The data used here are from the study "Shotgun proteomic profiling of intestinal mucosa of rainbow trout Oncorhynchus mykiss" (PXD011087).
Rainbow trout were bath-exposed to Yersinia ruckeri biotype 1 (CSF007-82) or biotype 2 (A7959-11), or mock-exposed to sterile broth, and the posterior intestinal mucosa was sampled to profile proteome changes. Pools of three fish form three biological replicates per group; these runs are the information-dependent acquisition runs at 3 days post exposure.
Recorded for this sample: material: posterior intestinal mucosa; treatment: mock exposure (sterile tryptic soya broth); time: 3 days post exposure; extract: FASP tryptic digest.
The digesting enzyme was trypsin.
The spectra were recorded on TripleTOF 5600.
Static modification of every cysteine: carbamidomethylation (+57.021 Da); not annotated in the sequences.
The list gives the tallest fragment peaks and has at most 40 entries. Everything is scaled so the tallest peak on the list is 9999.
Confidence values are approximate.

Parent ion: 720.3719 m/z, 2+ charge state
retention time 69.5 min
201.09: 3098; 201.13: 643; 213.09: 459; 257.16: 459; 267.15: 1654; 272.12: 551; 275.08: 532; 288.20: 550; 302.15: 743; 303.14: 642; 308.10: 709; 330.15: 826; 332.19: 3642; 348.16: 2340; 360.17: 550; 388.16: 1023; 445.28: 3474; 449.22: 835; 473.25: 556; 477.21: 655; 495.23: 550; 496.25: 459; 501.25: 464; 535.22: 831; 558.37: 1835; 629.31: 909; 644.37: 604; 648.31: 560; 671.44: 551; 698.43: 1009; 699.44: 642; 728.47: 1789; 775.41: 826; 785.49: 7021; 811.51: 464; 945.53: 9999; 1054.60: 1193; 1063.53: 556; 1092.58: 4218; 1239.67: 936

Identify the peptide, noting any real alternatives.
EAFFCGGLILGQK (confidence 0.99)

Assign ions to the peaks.
945.53 y9
785.49 y8
1092.58 y10
332.19 y3
445.28 y4
201.09 b2
348.16 b3
558.37 y5
728.47 y7
388.16 CGGL internal
1239.67 y11
330.15 b3-H2O
477.21 b4-H2O
473.25 y9++
671.44 y6
495.23 b4
275.08 CGG internal
257.16 y2-H2O

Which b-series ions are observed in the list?
b2, b3 and b4.

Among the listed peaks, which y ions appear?
y3, y4, y5, y6, y7, y8, y9, y10 and y11.